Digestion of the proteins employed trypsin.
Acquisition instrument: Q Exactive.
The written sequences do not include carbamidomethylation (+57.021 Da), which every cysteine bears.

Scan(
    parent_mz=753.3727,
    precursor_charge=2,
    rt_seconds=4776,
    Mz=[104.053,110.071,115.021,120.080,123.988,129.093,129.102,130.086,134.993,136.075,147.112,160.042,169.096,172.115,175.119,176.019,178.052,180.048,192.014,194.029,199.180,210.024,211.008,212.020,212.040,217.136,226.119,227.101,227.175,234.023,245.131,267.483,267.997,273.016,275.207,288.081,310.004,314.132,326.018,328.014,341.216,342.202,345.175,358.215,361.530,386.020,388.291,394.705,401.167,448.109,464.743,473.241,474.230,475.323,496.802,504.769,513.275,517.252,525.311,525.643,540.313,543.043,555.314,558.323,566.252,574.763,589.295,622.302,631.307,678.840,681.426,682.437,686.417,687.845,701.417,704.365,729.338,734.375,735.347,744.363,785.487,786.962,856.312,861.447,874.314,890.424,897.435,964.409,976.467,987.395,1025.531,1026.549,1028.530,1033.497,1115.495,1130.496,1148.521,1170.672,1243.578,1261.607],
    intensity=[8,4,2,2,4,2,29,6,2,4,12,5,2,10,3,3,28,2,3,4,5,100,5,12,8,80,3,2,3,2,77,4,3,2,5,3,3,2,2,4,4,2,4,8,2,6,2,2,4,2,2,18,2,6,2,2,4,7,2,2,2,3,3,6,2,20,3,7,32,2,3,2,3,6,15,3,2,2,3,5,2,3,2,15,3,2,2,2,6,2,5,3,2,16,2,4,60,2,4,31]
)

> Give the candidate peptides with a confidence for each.
#1 MLLN(+0.98)GDCPESLKK (firm, 99%)

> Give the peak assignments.
104.05: imm. M | 129.10: y1-18 | 130.09: y1-17 | 147.11: y1 | 199.18: internal LL-28 | 217.14: a2 | 227.10: internal PE | 227.18: internal LL | 245.13: b2 | 275.21: y2 | 288.08: internal N(+0.98)GD | 314.13: internal PES | 342.20: internal LLN(+0.98) | 358.22: b3 | 388.29: y3 | 401.17: internal LN(+0.98)GD | 448.11: internal N(+0.98)GDC | 473.24: b4 | 475.32: y4 | 517.25: y9^2 | 555.31: internal PESLK | 566.25: y10-17^2 | 574.76: y10^2 | 622.30: y11-18^2 | 631.31: y11^2 | 678.84: y12-18^2 | 687.85: y12^2 | 701.42: y6 | 744.36: prec-18^2 | 861.45: y7 | 976.47: y8 | 1033.50: y9 | 1148.52: y10 | 1261.61: y11

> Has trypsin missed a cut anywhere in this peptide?
Yes, 1; the enzyme did not cut after K12.

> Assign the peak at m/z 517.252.
The peak at m/z 517.252 is the ion y9^2, which here means the last 9 residues (GDCPESLKK), charge 2+.

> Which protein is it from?
Clustered mitochondria protein homolog (CLUH, O75153, Homo sapiens), residues 1 to 13.